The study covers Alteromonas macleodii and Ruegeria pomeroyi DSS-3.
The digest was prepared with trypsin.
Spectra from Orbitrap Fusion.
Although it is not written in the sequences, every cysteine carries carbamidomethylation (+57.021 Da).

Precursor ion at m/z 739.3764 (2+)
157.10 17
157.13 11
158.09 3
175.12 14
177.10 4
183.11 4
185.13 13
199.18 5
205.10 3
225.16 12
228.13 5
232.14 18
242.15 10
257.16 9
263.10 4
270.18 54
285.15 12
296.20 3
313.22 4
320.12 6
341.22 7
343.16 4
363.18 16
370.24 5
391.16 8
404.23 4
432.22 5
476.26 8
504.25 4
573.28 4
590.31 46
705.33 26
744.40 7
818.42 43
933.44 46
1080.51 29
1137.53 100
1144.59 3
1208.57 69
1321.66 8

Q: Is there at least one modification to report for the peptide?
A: No, there is none to report.

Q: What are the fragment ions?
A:
y1 +R 175.12
y2 +G 232.14
y3 +M 363.18
y4 +L 476.26
y5 +N 590.31
y6 +D 705.33
y7 +L 818.42
y8 +D 933.44
y9 +F 1080.51
y10 +G 1137.53
y11 +A 1208.57
y12 +I 1321.66
b2 +GV 157.10
b3 +I 270.18
b4 +A 341.22
y1-17 158.09
y5-17 573.28
a4 313.22
int. IA-28 157.13
int. GF-28 177.10
int. IA 185.13
int. GF 205.10
int. NL 228.13
int. IAG 242.15
int. FD 263.10
int. GFD 320.12
int. LDN 343.16
int. AGFD 391.16

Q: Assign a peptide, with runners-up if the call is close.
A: GVIAGFDLDNLMGR (prob. 0.99)

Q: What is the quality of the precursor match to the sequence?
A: Expected m/z 739.3770; deviation -0.8 ppm.

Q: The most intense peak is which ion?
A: Assignment for m/z 1137.53: y10, i.e. the last 10 residues (GFDLDNLMGR), charge 1+.